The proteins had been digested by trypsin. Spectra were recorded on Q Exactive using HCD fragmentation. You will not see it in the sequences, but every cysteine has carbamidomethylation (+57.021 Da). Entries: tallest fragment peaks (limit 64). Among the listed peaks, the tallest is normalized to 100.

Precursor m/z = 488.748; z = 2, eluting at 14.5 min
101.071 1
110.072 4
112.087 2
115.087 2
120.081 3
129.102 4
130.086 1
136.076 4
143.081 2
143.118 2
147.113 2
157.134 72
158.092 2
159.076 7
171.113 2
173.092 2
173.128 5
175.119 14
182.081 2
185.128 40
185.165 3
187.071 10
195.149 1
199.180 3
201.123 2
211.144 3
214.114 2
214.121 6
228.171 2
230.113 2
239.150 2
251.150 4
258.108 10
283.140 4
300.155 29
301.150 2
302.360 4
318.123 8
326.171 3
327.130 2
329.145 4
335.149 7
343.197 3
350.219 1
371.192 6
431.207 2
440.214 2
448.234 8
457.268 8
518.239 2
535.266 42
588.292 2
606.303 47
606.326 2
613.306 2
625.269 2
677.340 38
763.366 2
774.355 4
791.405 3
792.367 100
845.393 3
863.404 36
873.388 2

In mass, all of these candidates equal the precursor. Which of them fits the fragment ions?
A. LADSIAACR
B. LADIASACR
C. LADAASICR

The answer is C, LADAASICR.

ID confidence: high
Assigned peaks: R-NH3 immonium (112.087); int. AA-CO (115.087); int. AA (143.081); a2 (157.134); y1-NH3 (158.092); int. AS (159.076); int. SI-CO (173.128); y1 (175.119); b2 (185.128); int. AD (187.071); int. SI (201.123); int. AAS (230.113); int. ADA (258.108); b3 (300.155); y2-NH3 (318.123); int. ADAA (329.145); y2 (335.149); a4 (343.197); b4 (371.192); y3-NH3 (431.207); y3 (448.234); y4-NH3 (518.239); y4 (535.266); y5-H2O (588.292); y5 (606.303); y6 (677.340); y7-H2O (774.355); y7 (792.367); y8-H2O (845.393); y8 (863.404)